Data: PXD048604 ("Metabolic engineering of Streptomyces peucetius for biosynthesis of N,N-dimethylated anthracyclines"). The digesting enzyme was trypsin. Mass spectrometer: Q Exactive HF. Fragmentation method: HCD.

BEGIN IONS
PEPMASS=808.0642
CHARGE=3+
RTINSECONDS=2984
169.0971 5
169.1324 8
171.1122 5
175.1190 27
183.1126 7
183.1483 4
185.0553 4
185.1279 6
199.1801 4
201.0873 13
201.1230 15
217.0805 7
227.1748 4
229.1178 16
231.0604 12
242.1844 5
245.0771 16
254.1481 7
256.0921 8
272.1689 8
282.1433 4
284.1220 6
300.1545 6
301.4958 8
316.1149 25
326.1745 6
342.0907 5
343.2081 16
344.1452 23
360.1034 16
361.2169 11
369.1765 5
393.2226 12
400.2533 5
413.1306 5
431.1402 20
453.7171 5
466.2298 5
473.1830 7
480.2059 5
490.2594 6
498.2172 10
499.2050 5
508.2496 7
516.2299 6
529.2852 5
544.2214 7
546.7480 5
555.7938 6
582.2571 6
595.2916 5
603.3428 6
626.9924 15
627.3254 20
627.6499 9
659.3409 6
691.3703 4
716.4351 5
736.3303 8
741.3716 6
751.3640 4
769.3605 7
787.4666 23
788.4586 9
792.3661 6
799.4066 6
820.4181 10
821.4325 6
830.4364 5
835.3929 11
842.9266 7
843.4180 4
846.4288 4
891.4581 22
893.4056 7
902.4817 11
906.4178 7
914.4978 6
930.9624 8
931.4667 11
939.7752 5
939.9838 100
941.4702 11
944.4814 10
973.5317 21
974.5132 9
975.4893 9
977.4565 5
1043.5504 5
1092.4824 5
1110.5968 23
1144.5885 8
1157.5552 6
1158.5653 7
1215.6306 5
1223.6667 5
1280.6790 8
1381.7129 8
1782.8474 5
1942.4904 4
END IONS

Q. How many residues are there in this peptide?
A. 23 residues long.

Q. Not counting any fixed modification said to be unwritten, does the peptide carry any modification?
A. No.

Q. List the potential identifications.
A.
  LDDEAPPSSETGLHADALLESVR (confidence 99%)

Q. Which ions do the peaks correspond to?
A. y18++ 939.9838, y1 175.1190, internal-DEA 316.1149, y7 787.4666, y10 1110.5968, b3 344.1452, y17++ 891.4581, y9 973.5317, internal-DDEA 431.1402, y3-H2O 343.2081, internal-DE 245.0771, internal-DDE 360.1034, b2 229.1178, a2 201.1230, internal-EA 201.0873, internal-DD 231.0604, y18-NH3++ 931.4667, y3 361.2169, y8 902.4817, internal-PPSSE 498.2172, y19++ 975.4893, y12 1280.6790, y13 1381.7129, y18-H2O++ 930.9624, b4 473.1830, b5 544.2214, internal-SE 217.0805, y16++ 842.9266, y10++ 555.7938, y15++ 799.4066, a5 516.2299, internal-DAL 300.1545, internal-AL 185.1279, y4 490.2594, y5 603.3428, internal-PPSS 369.1765, internal-AP 169.0971, y6 716.4351, internal-DDE-H2O 342.0907, y11 1223.6667, internal-GL 171.1122, internal-LL-CO 199.1801, internal-LL 227.1748, internal-PPS 282.1433, y13++ 691.3703

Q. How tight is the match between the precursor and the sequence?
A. The calculated value is m/z 808.0626, and the resulting error is +2.0 ppm.

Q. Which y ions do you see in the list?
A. y1, y3, y4, y5, y6, y7, y8, y9, y10, y11, y12, y13, y15, y16, y17, y18 and y19.

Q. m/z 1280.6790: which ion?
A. The peak at m/z 1280.6790 comes from y12, that is, the last 12 residues (GLHADALLESVR), charge 1+.

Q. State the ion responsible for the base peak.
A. Ion: y18++. m/z: 939.9838. Corresponds to the last 18 residues (PPSSETGLHADALLESVR), charge 2+.